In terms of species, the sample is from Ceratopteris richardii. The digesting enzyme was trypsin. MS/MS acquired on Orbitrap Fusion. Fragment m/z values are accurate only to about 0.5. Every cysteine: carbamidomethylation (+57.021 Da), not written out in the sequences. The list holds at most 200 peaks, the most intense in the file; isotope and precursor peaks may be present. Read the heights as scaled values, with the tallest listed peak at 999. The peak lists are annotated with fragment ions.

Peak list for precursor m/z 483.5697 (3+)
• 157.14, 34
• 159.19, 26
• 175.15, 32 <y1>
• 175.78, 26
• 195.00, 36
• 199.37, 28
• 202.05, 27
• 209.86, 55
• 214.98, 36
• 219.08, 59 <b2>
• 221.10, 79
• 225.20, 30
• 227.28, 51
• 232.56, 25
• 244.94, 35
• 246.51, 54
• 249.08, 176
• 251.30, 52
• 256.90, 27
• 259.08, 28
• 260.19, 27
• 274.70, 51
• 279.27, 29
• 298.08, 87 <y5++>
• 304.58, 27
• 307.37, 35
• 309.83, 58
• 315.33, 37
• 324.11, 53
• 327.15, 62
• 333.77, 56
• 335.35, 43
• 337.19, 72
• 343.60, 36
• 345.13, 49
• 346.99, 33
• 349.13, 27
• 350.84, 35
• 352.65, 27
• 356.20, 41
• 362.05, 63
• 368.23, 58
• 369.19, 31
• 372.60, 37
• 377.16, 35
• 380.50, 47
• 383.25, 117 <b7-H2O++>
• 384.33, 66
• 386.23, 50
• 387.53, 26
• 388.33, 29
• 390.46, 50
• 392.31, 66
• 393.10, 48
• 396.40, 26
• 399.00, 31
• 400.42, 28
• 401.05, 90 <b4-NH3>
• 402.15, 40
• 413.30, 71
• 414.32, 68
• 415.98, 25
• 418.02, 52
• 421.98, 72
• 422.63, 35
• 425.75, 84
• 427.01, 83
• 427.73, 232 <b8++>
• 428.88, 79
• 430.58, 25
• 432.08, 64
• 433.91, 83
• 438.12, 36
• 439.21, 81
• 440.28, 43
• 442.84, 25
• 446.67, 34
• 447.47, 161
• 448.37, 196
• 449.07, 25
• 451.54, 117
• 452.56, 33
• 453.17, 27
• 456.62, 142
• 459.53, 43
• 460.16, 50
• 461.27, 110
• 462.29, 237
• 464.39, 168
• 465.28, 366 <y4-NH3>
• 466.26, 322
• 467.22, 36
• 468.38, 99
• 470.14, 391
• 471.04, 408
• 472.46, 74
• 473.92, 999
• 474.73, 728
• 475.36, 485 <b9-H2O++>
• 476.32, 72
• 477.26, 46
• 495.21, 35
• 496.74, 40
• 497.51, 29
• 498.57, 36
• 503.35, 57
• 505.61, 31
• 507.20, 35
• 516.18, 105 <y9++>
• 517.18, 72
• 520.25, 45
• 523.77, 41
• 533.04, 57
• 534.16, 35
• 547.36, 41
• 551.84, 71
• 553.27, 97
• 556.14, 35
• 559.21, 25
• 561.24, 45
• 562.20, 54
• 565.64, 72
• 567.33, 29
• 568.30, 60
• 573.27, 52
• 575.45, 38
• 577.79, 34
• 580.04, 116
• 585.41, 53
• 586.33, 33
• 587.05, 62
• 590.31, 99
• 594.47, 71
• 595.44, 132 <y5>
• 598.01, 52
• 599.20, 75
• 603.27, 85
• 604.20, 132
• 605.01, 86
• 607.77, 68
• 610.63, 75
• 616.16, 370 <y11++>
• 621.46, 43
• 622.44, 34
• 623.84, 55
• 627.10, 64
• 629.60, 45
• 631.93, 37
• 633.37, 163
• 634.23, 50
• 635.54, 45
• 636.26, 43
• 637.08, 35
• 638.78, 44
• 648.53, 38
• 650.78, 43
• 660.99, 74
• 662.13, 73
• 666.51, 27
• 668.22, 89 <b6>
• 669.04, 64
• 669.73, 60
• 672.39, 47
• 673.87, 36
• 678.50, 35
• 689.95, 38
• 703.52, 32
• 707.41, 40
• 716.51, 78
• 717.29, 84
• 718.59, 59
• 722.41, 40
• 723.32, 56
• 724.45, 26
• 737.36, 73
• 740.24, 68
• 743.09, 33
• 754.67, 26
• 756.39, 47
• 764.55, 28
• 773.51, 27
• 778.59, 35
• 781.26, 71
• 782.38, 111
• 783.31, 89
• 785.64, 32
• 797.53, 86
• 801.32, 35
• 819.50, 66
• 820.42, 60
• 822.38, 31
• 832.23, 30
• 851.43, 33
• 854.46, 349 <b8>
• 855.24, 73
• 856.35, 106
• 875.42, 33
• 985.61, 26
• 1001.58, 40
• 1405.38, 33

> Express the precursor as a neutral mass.
1447.687 Da, found by subtracting 1.00728 from the m/z and multiplying the difference by 3.

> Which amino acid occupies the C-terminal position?
Arginine, written R.

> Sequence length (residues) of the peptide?
13 residues in total.

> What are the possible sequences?
AM[+15.9949]QAHLDALGYSR
Certainty: 0.99
Other candidates: none in contention

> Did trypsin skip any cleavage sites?
None present.